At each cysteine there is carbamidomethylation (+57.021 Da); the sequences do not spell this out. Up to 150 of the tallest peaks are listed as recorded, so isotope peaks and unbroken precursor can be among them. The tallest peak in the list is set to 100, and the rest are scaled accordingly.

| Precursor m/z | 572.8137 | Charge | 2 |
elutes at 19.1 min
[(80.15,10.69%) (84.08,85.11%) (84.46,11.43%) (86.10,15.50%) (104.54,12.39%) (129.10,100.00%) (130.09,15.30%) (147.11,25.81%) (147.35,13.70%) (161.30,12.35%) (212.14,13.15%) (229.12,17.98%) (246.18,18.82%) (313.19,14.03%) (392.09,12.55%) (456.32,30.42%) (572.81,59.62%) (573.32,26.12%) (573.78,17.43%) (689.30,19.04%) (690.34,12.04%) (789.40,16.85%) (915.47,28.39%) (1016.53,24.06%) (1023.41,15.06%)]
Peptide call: KTSNEEPLVK - 99%
PTMs: none; Theoretical neutral mass: 1143.6136 Da; Intensity explained: 73%; Cleavages seen: 5 of 9; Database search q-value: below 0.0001; From protein: Bifunctional protein PyrR (pyrR, A0ABM5LW33); Residues: 79-88; Protein's organism: Bacillus atrophaeus
Ions assigned: 129.10 (y1-H2O) | 84.08 (K-NH3 immonium) | 572.81 (precursor 2+) | 456.32 (y4) | 915.47 (y8) | 573.32 (precursor 2+ isotope) | 147.11 (y1) | 1016.53 (y9) | 689.30 (b6) | 246.18 (y2) | 86.10 (L/I immonium) | 130.09 (y1-NH3) | 212.14 (b2-H2O)

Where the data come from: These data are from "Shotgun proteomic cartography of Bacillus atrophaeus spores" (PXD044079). Organism(s): Bacillus atrophaeus ATCC 9372. Sample conditions: strain: ATCC 9372; material: spores; extract: SDS-PAGE single band, trypsin digest. Protease for the digest: trypsin. The instrument in this experiment was Q Exactive HF.